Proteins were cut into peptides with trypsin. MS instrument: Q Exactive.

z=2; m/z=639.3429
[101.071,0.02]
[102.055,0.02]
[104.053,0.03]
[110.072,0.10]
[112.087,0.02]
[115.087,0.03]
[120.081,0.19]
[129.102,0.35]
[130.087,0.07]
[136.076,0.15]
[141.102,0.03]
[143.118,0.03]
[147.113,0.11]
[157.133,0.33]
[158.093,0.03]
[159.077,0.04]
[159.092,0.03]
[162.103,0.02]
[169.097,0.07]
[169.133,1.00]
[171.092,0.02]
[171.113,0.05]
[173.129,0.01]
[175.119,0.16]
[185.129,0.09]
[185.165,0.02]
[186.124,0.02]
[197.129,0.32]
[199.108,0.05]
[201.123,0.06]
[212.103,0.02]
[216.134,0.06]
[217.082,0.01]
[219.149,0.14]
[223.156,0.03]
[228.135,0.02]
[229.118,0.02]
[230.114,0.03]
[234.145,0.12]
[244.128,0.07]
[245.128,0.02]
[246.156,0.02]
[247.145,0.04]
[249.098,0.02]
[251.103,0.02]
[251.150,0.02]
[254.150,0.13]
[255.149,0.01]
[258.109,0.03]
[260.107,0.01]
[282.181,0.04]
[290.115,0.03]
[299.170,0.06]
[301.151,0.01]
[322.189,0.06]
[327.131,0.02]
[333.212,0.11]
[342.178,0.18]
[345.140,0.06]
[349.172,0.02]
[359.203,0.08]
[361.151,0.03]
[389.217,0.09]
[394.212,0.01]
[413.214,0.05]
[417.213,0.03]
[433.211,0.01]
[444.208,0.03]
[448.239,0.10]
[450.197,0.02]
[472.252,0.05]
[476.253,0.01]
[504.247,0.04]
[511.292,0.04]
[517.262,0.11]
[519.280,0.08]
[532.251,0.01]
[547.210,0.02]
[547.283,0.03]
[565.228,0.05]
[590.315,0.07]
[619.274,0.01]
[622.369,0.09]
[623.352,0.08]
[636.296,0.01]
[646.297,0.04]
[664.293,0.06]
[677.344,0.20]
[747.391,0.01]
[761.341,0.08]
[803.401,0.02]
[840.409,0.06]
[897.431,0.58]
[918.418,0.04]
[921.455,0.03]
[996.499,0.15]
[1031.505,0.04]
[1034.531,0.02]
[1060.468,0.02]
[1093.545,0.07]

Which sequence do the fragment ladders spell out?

Precursor m/z 639.3429 at 2+ works out to 1276.671 Da neutral mass.

y series read C-terminus first; origin at water plus a proton (19.018):
y1 147.113: +128.095 = K
y2 234.145: +87.032 = S
y3 333.212: +99.067 = V
y4 448.239: +115.027 = D
y5 519.280: +71.041 = A
y6 590.315: +71.035 = A
y7 677.344: +87.029 = S
y8 840.409: +163.065 = Y
y9 897.431: +57.022 = G
y10 996.499: +99.068 = V
y11 1093.545: +97.046 = P
What remains between the final y ion and the whole peptide (MH+)? 184.13 = possibly A + L/I

b ions, from the N-terminus, starting at a proton (1.007):
b2 185.129: +184.122 = possibly A + L/I
b3 282.181: +97.052 = P

These singly charged ions give only part of the sequence: <gap 184.122>PVGYSAADVSK.

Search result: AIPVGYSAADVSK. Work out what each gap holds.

184.122: AI, 184.121 by calculation
The whole peptide comes to 1276.666 Da, against 1276.671 measured.

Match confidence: almost certain
Peak identities: {"129.102": "y1-H2O", "130.087": "y1-NH3", "136.076": "imm(Y)", "147.113": "y1", "157.133": "a2", "185.129": "b2", "212.103": "internal SAA-H2O", "216.134": "y2-H2O", "230.114": "internal SAA", "234.145": "y2", "254.150": "internal PVG", "258.109": "internal AAD", "282.181": "b3", "333.212": "y3", "345.140": "internal SAAD", "417.213": "internal PVGY", "448.239": "y4", "504.247": "internal PVGYS", "519.280": "y5", "547.283": "y11++", "590.315": "y6", "677.344": "y7", "840.409": "y8", "897.431": "y9", "996.499": "y10", "1093.545": "y11"}